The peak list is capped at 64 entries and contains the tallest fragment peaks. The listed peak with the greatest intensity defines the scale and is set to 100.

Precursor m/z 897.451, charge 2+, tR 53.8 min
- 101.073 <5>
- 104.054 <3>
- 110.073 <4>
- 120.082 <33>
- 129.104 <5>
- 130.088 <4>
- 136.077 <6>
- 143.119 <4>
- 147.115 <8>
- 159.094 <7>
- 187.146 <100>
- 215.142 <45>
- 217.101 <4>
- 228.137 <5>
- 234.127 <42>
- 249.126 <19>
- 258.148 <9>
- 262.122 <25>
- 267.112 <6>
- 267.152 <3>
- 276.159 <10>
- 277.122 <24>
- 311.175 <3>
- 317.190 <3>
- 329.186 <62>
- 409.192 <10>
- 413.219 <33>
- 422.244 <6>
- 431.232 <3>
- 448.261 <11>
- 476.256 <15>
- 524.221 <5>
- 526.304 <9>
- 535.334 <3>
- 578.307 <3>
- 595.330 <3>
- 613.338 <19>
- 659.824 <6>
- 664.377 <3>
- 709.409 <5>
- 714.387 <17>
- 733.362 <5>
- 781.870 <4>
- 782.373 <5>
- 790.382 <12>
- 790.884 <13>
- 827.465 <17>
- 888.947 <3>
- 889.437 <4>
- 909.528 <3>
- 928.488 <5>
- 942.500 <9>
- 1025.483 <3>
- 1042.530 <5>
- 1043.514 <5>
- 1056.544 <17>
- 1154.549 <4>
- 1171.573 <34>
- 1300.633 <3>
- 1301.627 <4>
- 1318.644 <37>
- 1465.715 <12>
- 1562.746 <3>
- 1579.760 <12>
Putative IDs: {"TINFFDNDLTSLHEK": "99%"}
Modifications: none; Theoretical neutral mass: 1792.8632 Da; Explained intensity: 83%; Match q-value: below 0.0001; Observed mass: 1792.887 Da; Order not fixed by the main ion series: T1-I2
Matched peaks: 110.07 imm H; 120.08 imm F; 129.10 y1-H2O; 130.09 y1-NH3; 147.12 y1; 187.15 a2; 215.14 b2; 228.14 internal-IN; 234.13 internal-NF-CO; 258.15 y2-H2O; 262.12 internal-NF; 267.11 internal-HE; 276.16 y2; 311.18 b3-H2O; 329.19 b3; 409.19 internal-NFF; 413.22 y3; 448.26 a4; 476.26 b4; 524.22 internal-NFFD; 526.30 y4; 595.33 y5-H2O; 613.34 y5; 659.82 y11^2; 714.39 y6; 733.36 y12^2; 781.87 y13-NH3^2; 782.37 y13-NH3^2 13C; 790.38 y13^2; 790.88 y13^2 13C; 827.47 y7; 942.50 y8; 1056.54 y9; 1154.55 y10-NH3; 1171.57 y10; 1300.63 y11-H2O; 1301.63 y11-NH3; 1318.64 y11; 1465.72 y12; 1579.76 y13

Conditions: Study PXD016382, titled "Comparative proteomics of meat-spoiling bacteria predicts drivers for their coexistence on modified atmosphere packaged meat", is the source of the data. Experimental condition: material: bacterial cells; medium: meat simulation medium; time: exponential growth phase. The protease here was trypsin. These are HCD spectra acquired on Q Exactive HF-X.